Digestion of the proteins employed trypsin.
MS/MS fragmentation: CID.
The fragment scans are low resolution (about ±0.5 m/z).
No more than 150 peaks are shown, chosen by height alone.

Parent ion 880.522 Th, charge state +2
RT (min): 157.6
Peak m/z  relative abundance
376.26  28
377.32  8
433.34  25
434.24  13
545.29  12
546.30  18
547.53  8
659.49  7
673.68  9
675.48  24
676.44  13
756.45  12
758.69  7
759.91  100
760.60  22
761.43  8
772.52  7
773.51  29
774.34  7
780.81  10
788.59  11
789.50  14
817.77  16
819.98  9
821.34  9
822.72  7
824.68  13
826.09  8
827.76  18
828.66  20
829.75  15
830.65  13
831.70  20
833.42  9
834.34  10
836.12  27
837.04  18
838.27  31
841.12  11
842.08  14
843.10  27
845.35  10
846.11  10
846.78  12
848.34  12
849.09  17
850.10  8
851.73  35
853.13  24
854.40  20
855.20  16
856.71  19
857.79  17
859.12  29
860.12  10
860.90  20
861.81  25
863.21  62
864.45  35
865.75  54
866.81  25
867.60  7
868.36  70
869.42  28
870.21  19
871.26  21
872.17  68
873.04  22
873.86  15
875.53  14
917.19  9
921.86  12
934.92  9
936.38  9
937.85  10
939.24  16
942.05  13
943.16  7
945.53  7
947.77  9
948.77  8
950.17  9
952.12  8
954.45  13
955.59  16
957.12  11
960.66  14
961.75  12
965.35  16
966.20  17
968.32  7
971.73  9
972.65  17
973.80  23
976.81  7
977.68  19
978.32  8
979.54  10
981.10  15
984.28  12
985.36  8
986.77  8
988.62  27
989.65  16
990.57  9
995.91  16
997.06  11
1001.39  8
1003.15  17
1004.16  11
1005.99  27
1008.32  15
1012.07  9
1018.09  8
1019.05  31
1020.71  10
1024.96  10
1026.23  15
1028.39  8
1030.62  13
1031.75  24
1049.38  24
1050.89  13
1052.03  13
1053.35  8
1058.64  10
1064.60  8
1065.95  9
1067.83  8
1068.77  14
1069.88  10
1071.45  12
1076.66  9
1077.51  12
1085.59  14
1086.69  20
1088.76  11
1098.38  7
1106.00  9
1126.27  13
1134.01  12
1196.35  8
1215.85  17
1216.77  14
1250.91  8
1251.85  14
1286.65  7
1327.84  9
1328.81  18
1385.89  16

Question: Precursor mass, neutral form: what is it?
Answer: 1759.029 Da; that is (m/z − 1.00728) times 2.

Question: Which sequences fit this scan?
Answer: EIPGIYVLSLEIGK[TMT6plex]
Confidence in the match: almost certain
Lower-ranked matches: none

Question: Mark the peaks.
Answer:
m/z 759.91: y12^2+
m/z 376.26: y1
m/z 988.62: y7
m/z 433.34: y2
m/z 675.48: y4
m/z 546.30: y3
m/z 972.65: b9
m/z 989.65: y7 M+1
m/z 1085.59: b10
m/z 875.53: y6
m/z 676.44: y4 M+1
m/z 788.59: y5
m/z 1327.84: b12
m/z 1250.91: y9
m/z 377.32: y1 M+1
m/z 772.52: b7

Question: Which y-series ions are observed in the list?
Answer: y1, y2, y3, y4, y5, y6, y7, y9 and y12.

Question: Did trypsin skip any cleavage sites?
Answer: The peptide contains none.

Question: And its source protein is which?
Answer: Palmitoyl-protein thioesterase 1 (Ppt1, O88531), residues 61 to 74.